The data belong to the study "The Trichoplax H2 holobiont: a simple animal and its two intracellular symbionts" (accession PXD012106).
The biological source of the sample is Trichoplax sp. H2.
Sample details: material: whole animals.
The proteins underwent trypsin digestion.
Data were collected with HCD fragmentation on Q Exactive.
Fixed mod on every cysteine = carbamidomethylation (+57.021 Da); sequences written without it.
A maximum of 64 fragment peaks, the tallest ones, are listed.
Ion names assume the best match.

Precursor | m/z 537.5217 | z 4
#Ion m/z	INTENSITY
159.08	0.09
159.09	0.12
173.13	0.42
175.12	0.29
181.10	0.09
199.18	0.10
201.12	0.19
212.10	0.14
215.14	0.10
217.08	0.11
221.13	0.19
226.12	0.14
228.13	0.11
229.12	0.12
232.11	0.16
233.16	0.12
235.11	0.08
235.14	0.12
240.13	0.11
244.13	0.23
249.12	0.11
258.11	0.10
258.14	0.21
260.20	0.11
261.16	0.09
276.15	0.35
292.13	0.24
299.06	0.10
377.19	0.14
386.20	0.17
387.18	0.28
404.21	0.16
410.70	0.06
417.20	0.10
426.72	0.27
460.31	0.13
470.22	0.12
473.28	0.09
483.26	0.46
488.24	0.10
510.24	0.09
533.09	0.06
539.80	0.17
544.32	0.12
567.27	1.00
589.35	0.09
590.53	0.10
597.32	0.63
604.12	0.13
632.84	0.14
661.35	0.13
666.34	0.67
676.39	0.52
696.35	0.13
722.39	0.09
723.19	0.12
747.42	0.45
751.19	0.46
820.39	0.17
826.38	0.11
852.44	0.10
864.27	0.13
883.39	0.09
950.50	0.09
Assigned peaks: {"276.15": "y(2)+ +EK", "404.21": "y(3)+ +Q", "567.27": "y(4)+ +Y", "666.34": "y(5)+ +V", "826.38": "y(6)+ +C", "883.39": "y(7)+ +G", "244.13": "b(2)+ +KD", "377.19": "b(6)++", "852.44": "b(7)+ +V", "426.72": "b(7)++", "483.26": "b(8)++ +L", "539.80": "b(9)++ +L", "597.32": "b(10)++ +D", "632.84": "b(11)++ +A", "661.35": "b(12)++ +G", "258.14": "y(2)-H2O+", "386.20": "y(3)-H2O+", "387.18": "y(3)-NH3+", "226.12": "b(2)-H2O+", "201.12": "int LD-CO", "228.13": "int QV", "229.12": "int LD", "258.11": "int QE", "292.13": "int YQ", "510.24": "int PFHQ", "722.39": "int PFHQVL"}
Best hit: KDPFHQVLLDAGCVYQEK (0.99)
Modifications: only the fixed ones
Molecular formula: C96H147N25O29S
Mass error: +2.8 ppm
Explained intensity: 52%
Bond coverage: 12 of 17
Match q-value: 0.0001
Measured neutral mass: 2146.058 Da
Residues the ladder does not order: K1-D2, P3-Q6, E17-K18